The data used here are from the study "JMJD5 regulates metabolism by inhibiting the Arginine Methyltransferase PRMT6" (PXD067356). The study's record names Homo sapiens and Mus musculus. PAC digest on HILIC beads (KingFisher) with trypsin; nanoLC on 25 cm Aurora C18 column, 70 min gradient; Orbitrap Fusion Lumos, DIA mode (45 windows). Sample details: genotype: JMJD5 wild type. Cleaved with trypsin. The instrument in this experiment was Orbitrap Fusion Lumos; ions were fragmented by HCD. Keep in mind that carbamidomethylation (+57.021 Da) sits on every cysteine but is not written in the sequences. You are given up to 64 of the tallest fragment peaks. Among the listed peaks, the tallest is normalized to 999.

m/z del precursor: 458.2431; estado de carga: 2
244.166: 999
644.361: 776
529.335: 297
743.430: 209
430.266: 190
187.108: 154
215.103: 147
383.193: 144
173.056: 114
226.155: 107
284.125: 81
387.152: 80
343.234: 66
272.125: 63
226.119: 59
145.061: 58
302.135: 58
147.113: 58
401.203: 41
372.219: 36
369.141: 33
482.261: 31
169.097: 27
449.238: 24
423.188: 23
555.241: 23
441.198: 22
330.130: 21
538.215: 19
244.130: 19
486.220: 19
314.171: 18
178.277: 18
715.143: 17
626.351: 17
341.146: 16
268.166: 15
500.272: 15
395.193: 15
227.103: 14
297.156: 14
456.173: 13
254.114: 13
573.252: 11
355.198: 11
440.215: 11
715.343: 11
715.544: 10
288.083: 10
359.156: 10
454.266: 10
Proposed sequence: GDVDVSVPK
Assignment confidence: 0.99
Competing matches: none
Monoisotopic mass: 914.4709 Da | Matched intensity: 88% | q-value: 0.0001 | Protein match: Neuroblast differentiation-associated protein AHNAK (AHNAK, Q09666) | Taxon: Homo sapiens | Measured neutral mass: 914.472 Da | Order not shown by the fragments: G1-D2
Peak assignments:
147.113  y1
244.166  y2
343.234  y3
430.266  y4
529.335  y5
644.361  y6
743.430  y7
372.219  y7(2+)
173.056  b2
272.125  b3
387.152  b4
486.220  b5
573.252  b6
226.155  y2-H2O
626.351  y6-H2O
314.171  y6-NH3(2+)
254.114  b3-H2O
369.141  b4-H2O
555.241  b6-H2O
145.061  a2
244.130  a3
359.156  a4
449.238  prec-H2O(2+)
169.097  internal VS-H2O
187.108  internal VS
215.103  internal DV
284.125  internal DVS-H2O
302.135  internal DVS
330.130  internal DVD
401.203  internal VDVS